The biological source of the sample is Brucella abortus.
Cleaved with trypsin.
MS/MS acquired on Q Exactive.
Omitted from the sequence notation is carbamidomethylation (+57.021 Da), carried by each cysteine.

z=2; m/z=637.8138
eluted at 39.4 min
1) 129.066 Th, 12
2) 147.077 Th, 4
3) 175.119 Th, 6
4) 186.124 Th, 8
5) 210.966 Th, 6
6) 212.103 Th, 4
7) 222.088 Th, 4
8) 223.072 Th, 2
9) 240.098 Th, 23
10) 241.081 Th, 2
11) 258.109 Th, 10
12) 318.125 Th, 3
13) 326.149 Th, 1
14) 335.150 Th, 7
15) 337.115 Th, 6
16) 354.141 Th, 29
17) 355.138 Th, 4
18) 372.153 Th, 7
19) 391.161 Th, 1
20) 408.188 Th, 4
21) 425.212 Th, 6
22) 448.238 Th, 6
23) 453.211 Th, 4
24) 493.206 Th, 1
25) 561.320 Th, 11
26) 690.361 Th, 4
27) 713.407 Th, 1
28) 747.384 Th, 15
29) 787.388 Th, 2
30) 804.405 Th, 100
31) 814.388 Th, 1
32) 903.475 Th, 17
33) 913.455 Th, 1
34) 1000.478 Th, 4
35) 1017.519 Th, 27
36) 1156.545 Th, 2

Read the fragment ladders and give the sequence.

With m/z 637.8138 and charge 2+, the precursor has a neutral mass of 1273.613 Da.

Series: y; read from: C-terminus; start: water plus a proton (19.018):
y1 175.119: +156.101 = R
y2 335.150: +160.031 = C(+57.02)
y3 448.238: +113.088 = L/I
y4 561.320: +113.082 = L/I
y5 690.361: +129.041 = E
y6 747.384: +57.023 = G
y7 804.405: +57.021 = G
y8 903.475: +99.070 = V
y9 1017.519: +114.044 = N
Remainder from the last y ion to MH+: 257.10 = a gap (could be A + W, or C(+57.02) + P, or E + Q, in either order)

Stepping through the b ions from the N-terminus, beginning from a proton (1.007):
b2 258.109: +257.102 = a gap (could be A + W, or C(+57.02) + P, or E + Q, in either order)
b3 372.153: +114.044 = N

Reading, N- to C-terminus: [257.102]NVGGELLCR (unresolved stretches are given as masses). Any L could be I.

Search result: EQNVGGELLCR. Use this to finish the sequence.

Gap 257.102 -> EQ (257.101)
The peptide's calculated mass is 1273.608 Da.

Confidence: 99%
Labelled peaks:
- 175.119: y1
- 240.098: b2-H2O
- 241.081: b2-NH3
- 258.109: b2
- 318.125: y2-NH3
- 335.150: y2
- 354.141: b3-H2O
- 372.153: b3
- 448.238: y3
- 453.211: b4-H2O
- 561.320: y4
- 690.361: y5
- 747.384: y6
- 804.405: y7
- 903.475: y8
- 1017.519: y9